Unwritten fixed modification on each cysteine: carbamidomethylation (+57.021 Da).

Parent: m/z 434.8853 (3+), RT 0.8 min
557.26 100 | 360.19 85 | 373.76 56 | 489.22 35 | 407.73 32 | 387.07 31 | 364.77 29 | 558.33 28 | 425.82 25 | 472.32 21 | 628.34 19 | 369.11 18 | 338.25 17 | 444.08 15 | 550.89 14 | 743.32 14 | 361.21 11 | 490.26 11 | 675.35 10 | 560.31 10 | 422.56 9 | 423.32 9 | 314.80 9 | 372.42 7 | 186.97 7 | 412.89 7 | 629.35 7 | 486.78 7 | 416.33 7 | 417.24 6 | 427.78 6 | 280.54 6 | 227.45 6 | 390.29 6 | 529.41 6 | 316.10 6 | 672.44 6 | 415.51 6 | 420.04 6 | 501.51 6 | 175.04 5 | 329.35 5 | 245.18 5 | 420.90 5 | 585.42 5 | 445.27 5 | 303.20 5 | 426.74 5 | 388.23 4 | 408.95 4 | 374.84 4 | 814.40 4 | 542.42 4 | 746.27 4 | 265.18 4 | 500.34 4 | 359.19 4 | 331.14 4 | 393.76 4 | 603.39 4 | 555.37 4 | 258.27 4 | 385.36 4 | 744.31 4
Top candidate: AMQLIADAEGQR (prob. 99%)
Modified residues: none
Precursor error: -4.4 ppm
Explained intensity: 67%
Bonds covered: 8 of 11
Order not fixed by the main ion series: A1-M2, G10-R12
Interpreted peaks: b5 at 557.26, y3 at 360.19, y7^2+ at 373.76, y4 at 489.22, b8^2+ at 407.73, y7-H2O^2+ at 364.77, b5 M+1 at 558.33, b9^2+ at 472.32, b6 at 628.34, y6^2+ at 338.25, b4 at 444.08, y10^2+ at 550.89, b7 at 743.32, y3 M+1 at 361.21, y4 M+1 at 490.26, y6 at 675.35, y5 at 560.31, b6^2+ at 314.80, b6 M+1 at 629.35, y9^2+ at 486.78, b4 M+1 at 445.27, b8 at 814.40, y7 at 746.27, b3 at 331.14, b7 M+1 at 744.31

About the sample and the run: Proteins were digested with trypsin. The mass spectrometer was LTQ Orbitrap Velos. Expect fragment mass errors of up to 0.5 m/z.